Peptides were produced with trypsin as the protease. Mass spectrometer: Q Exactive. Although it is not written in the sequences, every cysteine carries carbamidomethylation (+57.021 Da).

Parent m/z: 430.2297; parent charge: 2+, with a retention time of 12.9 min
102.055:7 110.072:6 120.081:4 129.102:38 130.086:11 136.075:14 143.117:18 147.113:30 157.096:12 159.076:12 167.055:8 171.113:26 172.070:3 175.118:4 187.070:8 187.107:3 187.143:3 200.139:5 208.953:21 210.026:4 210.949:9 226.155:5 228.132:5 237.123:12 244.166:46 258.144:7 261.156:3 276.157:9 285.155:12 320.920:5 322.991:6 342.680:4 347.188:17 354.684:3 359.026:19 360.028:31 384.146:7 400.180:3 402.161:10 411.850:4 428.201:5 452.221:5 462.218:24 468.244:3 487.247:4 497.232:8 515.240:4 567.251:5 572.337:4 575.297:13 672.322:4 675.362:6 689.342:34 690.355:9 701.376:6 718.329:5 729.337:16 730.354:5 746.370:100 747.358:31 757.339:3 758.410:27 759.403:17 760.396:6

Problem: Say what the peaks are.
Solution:
m/z 147.113: y1+ +K
m/z 276.157: y2+ +E
m/z 347.188: y3+ +A
m/z 462.218: y4+ +D
m/z 575.297: y5+ +L
m/z 689.342: y6+ +N
m/z 746.370: y7+ +G
m/z 171.113: b2+ +LG
m/z 285.155: b3+ +N
m/z 129.102: y1-H2O+
m/z 130.086: y1-NH3+
m/z 258.144: y2-H2O+
m/z 672.322: y6-NH3+
m/z 729.337: y7-NH3+
m/z 143.117: a2+
m/z 400.180: int(GNLD)
m/z 102.055: imm(E)

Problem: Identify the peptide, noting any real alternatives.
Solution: LGNLDAEK
Chance of being right: 99%

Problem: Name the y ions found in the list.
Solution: y1, y2, y3, y4, y5, y6 and y7.

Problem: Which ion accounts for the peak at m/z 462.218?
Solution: m/z 462.218 is labelled y4+, which refers to the last 4 residues (DAEK), charge 1+.